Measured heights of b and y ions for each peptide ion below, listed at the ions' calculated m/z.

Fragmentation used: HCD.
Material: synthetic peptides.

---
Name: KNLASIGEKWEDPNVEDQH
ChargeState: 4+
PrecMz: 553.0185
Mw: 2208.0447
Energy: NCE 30
m_z: [156.077, 243.145, 284.135, 314.140, 342.706, 356.229, 399.162, 407.227, 419.688, 427.266, 471.274, 490.253, 514.298, 528.205, 561.290, 564.314, 627.273, 627.382, 628.835, 684.404, 686.349, 734.875, 741.316, 791.897, 813.446, 838.369, 841.431, 927.419, 941.541]
height: [34, 2, 10, 5, 1, 4, 29, 1, 17, 7, 1, 1, 24, 45, 1, 4, 23, 9, 15, 2, 100, 6, 6, 32, 5, 2, 2, 1, 3]
ion: ["y1", "b2", "y2", "y5++", "b7++", "b3", "y3", "b8++", "y7++", "b4", "b9++", "b13+++", "b5", "y4", "b15+++", "b10++", "y5", "b6", "b11++", "b7", "b12++", "b13++", "y6", "b14++", "b8", "y7", "b15++", "y16++", "b9"]

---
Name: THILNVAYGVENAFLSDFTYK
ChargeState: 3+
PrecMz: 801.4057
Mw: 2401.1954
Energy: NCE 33
m_z: [147.113, 239.114, 310.176, 352.198, 411.224, 485.261, 534.795, 558.292, 599.317, 656.338, 673.319, 678.393, 691.857, 749.430, 760.351, 873.435, 912.494, 969.515, 1020.504, 1068.584, 1091.541, 1197.626, 1205.584, 1334.626, 1382.706]
height: [22, 5, 25, 6, 25, 14, 8, 38, 5, 7, 25, 21, 36, 61, 100, 85, 32, 96, 84, 29, 26, 13, 24, 19, 7]
ion: ["y1", "b2", "y2", "b3", "y3", "b9++", "b10++", "y4", "b11++", "b12++", "y5", "b6", "b13++", "b7", "y6", "y7", "b8", "b9", "y8", "b10", "y9", "b11", "y10", "y11", "b13"]

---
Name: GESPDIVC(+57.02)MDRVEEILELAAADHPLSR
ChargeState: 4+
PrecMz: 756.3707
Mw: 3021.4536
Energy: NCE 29
m_z: [175.119, 187.071, 262.151, 274.103, 305.177, 362.690, 375.235, 398.209, 433.728, 469.246, 472.288, 486.183, 512.279, 525.788, 590.309, 599.267, 609.347, 640.350, 646.852, 678.692, 698.336, 703.394, 722.372, 724.374, 767.915, 775.716, 795.411, 808.739, 832.436, 846.433, 866.448, 881.970, 884.776, 917.126, 937.485, 946.137, 960.021, 1050.569, 1179.612, 1292.696]
height: [6, 100, 4, 39, 20, 5, 2, 8, 21, 23, 43, 2, 7, 21, 17, 8, 32, 7, 17, 7, 5, 7, 15, 25, 7, 60, 29, 77, 5, 34, 39, 2, 30, 60, 30, 30, 2, 11, 6, 2]
ion: ["y1", "b2", "y2", "b3", "y5++", "y6++", "y3", "y7++", "y8++", "y9++", "y4", "b5", "y14+++", "y10++", "y11++", "b6", "y5", "y17+++", "y12++", "y18+++", "b7", "y13++", "y19+++", "y6", "y14++", "y20+++", "y7", "y21+++", "y15++", "y22+++", "y8", "y16++", "y23+++", "y24+++", "y9", "y25+++", "y17++", "y10", "y11", "y12"]